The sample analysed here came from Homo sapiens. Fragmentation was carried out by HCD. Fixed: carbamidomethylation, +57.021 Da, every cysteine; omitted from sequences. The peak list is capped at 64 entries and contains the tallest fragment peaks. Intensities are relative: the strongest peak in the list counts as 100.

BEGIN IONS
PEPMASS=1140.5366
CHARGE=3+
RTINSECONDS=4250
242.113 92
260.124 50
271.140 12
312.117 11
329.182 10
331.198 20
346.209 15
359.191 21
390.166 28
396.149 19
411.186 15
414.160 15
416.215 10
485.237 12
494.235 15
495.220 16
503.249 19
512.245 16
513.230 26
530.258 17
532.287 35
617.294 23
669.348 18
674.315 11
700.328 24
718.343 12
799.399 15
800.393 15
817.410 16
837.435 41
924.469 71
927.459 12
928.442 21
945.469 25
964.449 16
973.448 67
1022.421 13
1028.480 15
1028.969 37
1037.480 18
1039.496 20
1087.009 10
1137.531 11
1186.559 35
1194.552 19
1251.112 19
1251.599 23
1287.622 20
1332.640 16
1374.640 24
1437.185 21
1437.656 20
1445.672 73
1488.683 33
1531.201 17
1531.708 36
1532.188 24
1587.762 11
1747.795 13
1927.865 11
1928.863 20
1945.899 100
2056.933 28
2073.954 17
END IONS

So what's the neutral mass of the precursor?
The neutral mass is 3418.588 Da, from (m/z − 1.00728) × 3.

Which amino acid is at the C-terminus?
It is lysine (K).

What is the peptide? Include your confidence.
STAVGNPEYLNTVQPTCVNSTFDSPAHWAQK [confident, 99%]

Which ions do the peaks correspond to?
b3-18	242.113
b3	260.124
int. VGN	271.140
y3-17	329.182
a4	331.198
y3	346.209
b4	359.191
int. PEY	390.166
b5	416.215
int. PEYL	503.249
b6-18	512.245
b6-17	513.230
b6	530.258
y4	532.287
int. PEYLN	617.294
y5	669.348
int. PEYLNT	718.343
y7	837.435
y8	924.469
y17-18^2+	964.449
y17^2+	973.448
y18-18^2+	1028.480
y18-17^2+	1028.969
y18^2+	1037.480
y9	1039.496
y19^2+	1087.009
y20^2+	1137.531
y10	1186.559
y21^2+	1194.552
y22^2+	1251.112
y11	1287.622
y23^2+	1332.640
y12	1374.640
y25-17^2+	1437.185
y25^2+	1445.672
y13	1488.683
y27^2+	1531.201
y27^2+ isotope	1531.708
y14	1587.762
y15	1747.795
y17-18	1927.865
y17-17	1928.863
y17	1945.899
y18-17	2056.933
y18	2073.954

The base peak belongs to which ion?
What appears at m/z 1945.899 is y17, namely the last 17 residues (PTCVNSTFDSPAHWAQK), charge 1+.

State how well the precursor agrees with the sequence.
The theoretical m/z is 1140.5369, which gives an error of -0.2 ppm.

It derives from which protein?
Epidermal growth factor receptor (EGFR, P00533), residues 1130 to 1160.

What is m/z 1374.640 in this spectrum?
The ion at m/z 1374.640 is y12, corresponding to the last 12 residues (STFDSPAHWAQK), charge 1+.